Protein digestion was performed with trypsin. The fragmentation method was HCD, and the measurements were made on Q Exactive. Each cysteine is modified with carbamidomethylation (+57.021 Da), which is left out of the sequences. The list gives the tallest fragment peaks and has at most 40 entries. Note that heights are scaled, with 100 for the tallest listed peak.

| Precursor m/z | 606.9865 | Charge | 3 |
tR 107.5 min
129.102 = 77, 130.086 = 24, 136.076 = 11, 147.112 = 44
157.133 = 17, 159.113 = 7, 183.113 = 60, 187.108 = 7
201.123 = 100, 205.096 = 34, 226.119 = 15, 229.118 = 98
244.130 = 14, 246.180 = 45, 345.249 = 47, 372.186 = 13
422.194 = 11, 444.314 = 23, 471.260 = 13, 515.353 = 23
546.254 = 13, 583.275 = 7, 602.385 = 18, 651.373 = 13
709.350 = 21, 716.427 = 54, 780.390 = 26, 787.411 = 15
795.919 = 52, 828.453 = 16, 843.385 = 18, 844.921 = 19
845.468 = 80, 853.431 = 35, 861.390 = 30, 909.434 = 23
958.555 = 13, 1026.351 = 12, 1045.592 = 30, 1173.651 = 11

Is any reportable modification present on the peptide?
No modifications to list.

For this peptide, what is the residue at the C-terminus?
K, lysine.

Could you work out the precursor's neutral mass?
1817.938 Da, calculated as (m/z − 1.00728) × 3.

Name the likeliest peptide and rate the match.
1) LDSSDKQSIENSAVVVK	99%

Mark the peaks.
129.10 → y1-H2O
130.09 → y1-NH3
147.11 → y1
201.12 → a2
229.12 → b2
244.13 → int DK
246.18 → y2
345.25 → y3
372.19 → int DKQ
422.19 → b8-H2O²⁺
444.31 → y4
515.35 → y5
602.39 → y6
651.37 → y12²⁺
716.43 → y7
787.41 → y15-NH3²⁺
795.92 → y15²⁺
843.39 → b8-H2O
844.92 → y16-NH3²⁺
845.47 → y8
853.43 → y16²⁺
861.39 → b8
958.56 → y9
1045.59 → y10
1173.65 → y11

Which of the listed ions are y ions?
y1, y2, y3, y4, y5, y6, y7, y8, y9, y10, y11, y12, y15 and y16.